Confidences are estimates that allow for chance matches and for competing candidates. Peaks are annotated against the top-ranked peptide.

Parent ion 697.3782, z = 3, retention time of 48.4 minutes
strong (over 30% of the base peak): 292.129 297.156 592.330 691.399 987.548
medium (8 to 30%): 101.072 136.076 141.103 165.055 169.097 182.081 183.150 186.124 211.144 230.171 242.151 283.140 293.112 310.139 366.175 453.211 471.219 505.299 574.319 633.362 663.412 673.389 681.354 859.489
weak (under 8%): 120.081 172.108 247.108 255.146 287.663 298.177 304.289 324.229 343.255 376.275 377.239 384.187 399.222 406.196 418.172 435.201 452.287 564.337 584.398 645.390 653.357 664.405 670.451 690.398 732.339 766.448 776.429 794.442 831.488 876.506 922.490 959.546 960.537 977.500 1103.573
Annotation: immonium Q (101.072), immonium F (120.081), immonium Y (136.076), int(PA-28) (141.103), int(PA) (169.097), y1 (182.081), int(PL-28) (183.150), int(PL) (211.144), intact tag (230.171), int(LQ) (242.151), int(QPG) (283.140), y2-18 (292.129), y2-17 (293.112), int(PAQ) (297.156), int(SPL) (298.177), y2 (310.139), int(PLL) (324.229), b1 (377.239), int(PGQT) (384.187), int(TSPL) (399.222), y3-17 (406.196), int(PLLQ) (452.287), int(PGQTS) (471.219), b2 (505.299), a3 (564.337), b3-18 (574.319), b3 (592.330), y5 (633.362), b4-18 (673.389), b4 (691.399), b6 (859.489), a7 (959.546), b7 (987.548), y10 (1103.573)
Peptide: (tmt)-FQSVPAQPGQTSPLLQY
Reliability: 99%
Modified residues: a TMT 6/10/11-plex tag on the N-terminus
Molecular formula: C93[13C]4H149N22[15N]O28
Mass error: +3.9 ppm
Explained intensity: 77%
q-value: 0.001
Source protein: Clathrin heavy chain 1 (Cltc, P11442)
Position in protein: 401-417
Neutral mass: 2089.113 Da
Cleavage: one end was not made by the enzyme
Order not shown by the fragments: P5-A6, P8-S12, P13-L15

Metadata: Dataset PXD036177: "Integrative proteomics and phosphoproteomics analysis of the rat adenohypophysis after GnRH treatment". Organism(s): Rattus norvegicus. Sample conditions: material: adenohypophysis; multiplexed conditions: negative control and GnRH (gonadorelin) treated. Cleavage enzyme: trypsin. MS/MS on Q Exactive HF, fragmentation by HCD.